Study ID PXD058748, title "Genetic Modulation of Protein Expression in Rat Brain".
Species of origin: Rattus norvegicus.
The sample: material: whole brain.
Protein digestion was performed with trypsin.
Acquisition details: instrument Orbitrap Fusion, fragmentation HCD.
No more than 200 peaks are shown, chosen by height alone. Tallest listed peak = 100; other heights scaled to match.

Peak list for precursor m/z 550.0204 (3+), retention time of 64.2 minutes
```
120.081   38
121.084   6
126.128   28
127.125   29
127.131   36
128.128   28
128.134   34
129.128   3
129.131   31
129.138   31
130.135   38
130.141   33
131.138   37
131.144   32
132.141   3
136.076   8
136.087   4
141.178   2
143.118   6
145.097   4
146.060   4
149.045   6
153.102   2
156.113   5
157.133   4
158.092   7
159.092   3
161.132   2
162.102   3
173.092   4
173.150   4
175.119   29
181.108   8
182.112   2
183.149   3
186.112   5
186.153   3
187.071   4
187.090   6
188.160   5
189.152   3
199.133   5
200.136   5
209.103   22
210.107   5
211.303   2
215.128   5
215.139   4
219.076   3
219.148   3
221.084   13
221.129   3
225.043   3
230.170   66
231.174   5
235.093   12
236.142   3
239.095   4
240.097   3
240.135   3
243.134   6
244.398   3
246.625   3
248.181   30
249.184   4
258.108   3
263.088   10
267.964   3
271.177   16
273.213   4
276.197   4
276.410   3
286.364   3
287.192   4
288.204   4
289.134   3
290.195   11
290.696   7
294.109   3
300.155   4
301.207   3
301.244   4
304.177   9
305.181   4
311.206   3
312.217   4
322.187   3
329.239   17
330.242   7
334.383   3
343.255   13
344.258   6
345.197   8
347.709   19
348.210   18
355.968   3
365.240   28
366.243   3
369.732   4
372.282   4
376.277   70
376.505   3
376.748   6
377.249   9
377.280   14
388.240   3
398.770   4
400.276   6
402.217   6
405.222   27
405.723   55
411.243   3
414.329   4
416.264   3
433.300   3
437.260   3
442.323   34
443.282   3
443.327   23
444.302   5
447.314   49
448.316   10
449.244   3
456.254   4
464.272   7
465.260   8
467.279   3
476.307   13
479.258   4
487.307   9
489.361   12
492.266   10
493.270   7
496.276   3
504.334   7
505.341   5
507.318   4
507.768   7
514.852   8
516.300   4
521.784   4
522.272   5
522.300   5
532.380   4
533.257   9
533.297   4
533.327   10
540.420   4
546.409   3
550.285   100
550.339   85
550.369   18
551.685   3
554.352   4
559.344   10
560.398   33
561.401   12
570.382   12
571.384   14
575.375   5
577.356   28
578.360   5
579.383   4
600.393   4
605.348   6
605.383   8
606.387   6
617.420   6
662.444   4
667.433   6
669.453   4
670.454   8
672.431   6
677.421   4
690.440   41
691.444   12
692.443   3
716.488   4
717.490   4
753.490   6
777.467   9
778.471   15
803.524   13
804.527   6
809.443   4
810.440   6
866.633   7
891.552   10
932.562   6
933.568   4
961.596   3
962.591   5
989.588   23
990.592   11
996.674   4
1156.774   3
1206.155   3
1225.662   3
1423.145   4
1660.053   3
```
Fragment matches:
y1 376.277
y2 447.314
y3 560.398
y5 716.488
b2 476.307
b3 577.356
b4 690.440
b5 803.524
b6 932.562
b7 989.588
b3-H2O 559.344
b4-H2O 672.431
a4 662.444
a7 961.596
internal LEG 300.155
imm. F 120.081
tag ion 230.170
reporter 126.128
reporter 127.125
reporter 127.131
reporter 128.128
reporter 128.134
reporter 129.128
reporter 129.131
reporter 129.138
reporter 130.135
reporter 130.141
reporter 131.138
reporter 131.144
imm. F M+1 121.084
reporter M+1 132.141
tag ion M+1 231.174
y2 M+1 448.316
y3 M+1 561.401
b3 M+1 578.360
b4 M+1 691.444
b4 M+2 692.443
y5 M+1 717.490
b5 M+1 804.527
b6 M+1 933.568
b7 M+1 990.592
Possible peptides:
#1 [TMT6plex]-FVTILEGVLAK[TMT6plex], near certain, 98%
Elemental formula: C73[13C]8H136N14[15N]2O19
Calculated monoisotopic mass: 1647.0377 Da
Matched intensity: 40%
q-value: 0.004
Protein: Calcium-dependent secretion activator 1 (Cadps, Q62717)
Location: 1121-1131
Protein's organism: Rattus norvegicus